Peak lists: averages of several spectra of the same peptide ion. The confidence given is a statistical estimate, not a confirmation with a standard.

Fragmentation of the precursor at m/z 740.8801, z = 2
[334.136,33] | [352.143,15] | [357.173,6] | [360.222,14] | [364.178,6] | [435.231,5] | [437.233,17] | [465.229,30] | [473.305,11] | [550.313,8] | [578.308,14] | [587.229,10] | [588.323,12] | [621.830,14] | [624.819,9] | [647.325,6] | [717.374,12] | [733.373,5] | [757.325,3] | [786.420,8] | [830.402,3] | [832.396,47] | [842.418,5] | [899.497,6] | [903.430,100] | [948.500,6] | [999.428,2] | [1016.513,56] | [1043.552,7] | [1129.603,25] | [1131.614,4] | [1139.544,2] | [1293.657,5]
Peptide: TSYLLADEDIGGVK
Chance of being right: 0.99
PTMs: none; Chemical formula: C65H105N15O24; Theoretical neutral mass: 1479.7457 Da; Bond coverage: 8 of 13; Order not shown by the fragments: T1-Y3, G11-K14
Fragment matches: 334.14 = b3-H2O; 352.14 = b3; 360.22 = y4; 364.18 = internal SYL; 437.23 = a4; 465.23 = b4; 473.31 = y5; 550.31 = a5; 578.31 = b5; 588.32 = y6; 717.37 = y7; 832.40 = y8; 903.43 = y9; 1016.51 = y10; 1129.60 = y11

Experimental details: The sample was prepared from Zea mays. Note that fragmentation was by CID.